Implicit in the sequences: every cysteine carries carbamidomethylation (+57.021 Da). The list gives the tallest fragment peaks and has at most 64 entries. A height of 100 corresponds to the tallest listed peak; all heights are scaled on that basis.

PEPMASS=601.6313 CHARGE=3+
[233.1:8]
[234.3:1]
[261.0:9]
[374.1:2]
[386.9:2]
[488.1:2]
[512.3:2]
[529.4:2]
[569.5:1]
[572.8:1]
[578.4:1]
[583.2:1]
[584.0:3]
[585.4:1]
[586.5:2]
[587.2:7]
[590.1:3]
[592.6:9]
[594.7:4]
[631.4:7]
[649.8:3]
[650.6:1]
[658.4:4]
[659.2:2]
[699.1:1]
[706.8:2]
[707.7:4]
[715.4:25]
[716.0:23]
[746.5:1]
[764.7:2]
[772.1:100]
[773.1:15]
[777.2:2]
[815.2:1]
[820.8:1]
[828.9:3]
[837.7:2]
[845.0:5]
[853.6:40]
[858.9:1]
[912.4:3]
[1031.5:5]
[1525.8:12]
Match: PYINQRPSTDNQNGAK
Estimated confidence: 99%
Also possible: none
Modifications: none
Calculated monoisotopic mass: 1801.8707 Da
Backbone bonds with an ion: 10 of 15
Precursor neutral mass: 1801.872 Da
Peaks accounted for: 233.1 -> a(2) | 261.0 -> b(2) | 374.1 -> b(3) | 488.1 -> b(4) | 587.2 -> b(10)^2 | 594.7 -> y(11)^2 | 631.4 -> y(6) | 658.4 -> y(12)^2 | 707.7 -> b(12)^2 | 715.4 -> y(13)^2 | 764.7 -> b(13)^2 | 772.1 -> y(14)^2 or b(6) | 828.9 -> b(15)^2 | 853.6 -> y(15)^2 | 1031.5 -> y(10) | 1525.8 -> y(14)-17

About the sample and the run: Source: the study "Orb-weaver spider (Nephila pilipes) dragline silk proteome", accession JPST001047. Species of origin: Nephila pilipes. Experimental condition: material: dragline silk. The protease here was trypsin. The spectra were recorded on LTQ Orbitrap. Fragments were measured at unit resolution, so match them within 0.5 m/z.